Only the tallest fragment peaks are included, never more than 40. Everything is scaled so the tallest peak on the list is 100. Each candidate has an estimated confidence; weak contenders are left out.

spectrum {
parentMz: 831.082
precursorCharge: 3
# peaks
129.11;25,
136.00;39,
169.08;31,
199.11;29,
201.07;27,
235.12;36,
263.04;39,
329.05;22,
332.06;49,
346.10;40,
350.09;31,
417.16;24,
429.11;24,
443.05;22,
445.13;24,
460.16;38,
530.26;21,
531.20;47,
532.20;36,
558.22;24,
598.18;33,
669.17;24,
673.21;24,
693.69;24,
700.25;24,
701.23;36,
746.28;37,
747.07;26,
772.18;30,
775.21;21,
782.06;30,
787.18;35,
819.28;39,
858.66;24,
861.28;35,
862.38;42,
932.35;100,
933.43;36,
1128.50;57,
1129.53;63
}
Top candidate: VYSLIDGGVC(cam)ANNPVAC(cam)AVAEAIK, 90%
Formula: C107H175N29O35S2
Monoisotopic mass: 2490.2247 Da
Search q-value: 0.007
Protein's organism: Trichodesmium erythraeum
Measured neutral mass: 2490.224 Da
Residues the ladder does not order: V1-Y2, L4-N13, P14-V15, A18-V19, E21-K24
Peak annotations: 932.35 [y9], 1128.50 [y11], 332.06 [b3-H2O], 531.20 [y5], 136.00 [Imm-Y], 263.04 [b2], 460.16 [y4], 701.23 [y7], 235.12 [a2], 933.43 [y9 13C], 861.28 [y8], 350.09 [b3], 558.22 [b5-H2O], 673.21 [b6-H2O or b13-H2O 2+], 445.13 [b4-H2O]

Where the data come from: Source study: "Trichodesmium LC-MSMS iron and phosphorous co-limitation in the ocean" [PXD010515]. The sample analysed here came from Trichodesmium erythraeum IMS101. Sample conditions: strain: IMS101. The digest was prepared with trypsin. The instrument was Orbitrap Fusion. Expect fragment mass errors of up to 0.5 m/z.